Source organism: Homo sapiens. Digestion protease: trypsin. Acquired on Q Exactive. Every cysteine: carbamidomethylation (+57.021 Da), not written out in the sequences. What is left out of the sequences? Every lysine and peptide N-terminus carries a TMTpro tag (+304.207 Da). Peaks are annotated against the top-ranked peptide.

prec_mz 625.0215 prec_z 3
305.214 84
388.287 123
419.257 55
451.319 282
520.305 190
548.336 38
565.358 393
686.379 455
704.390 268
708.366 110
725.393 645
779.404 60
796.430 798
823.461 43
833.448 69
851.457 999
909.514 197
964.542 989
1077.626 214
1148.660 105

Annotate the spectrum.
| m/z | ion |
|---|---|
| 451.319 | y1+ |
| 565.358 | y2+ |
| 725.393 | y3+ |
| 796.430 | y4+ |
| 909.514 | y5+ |
| 419.257 | b1+ |
| 520.305 | b2+ |
| 704.390 | b4+ |
| 851.457 | b5+ |
| 964.542 | b6+ |
| 1077.626 | b7+ |
| 1148.660 | b8+ |
| 548.336 | y2-NH3+ |
| 708.366 | y3-NH3+ |
| 779.404 | y4-NH3+ |
| 686.379 | b4-H2O+ |
| 833.448 | b5-H2O+ |
| 823.461 | a5+ |
| 305.214 | whole tag |

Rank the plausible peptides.
NTPSFLIACNK (firm, 99%)

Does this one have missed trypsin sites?
None were missed.

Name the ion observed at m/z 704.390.
What appears at m/z 704.390 is b4+, namely the first 4 residues (NTPS), charge 1+.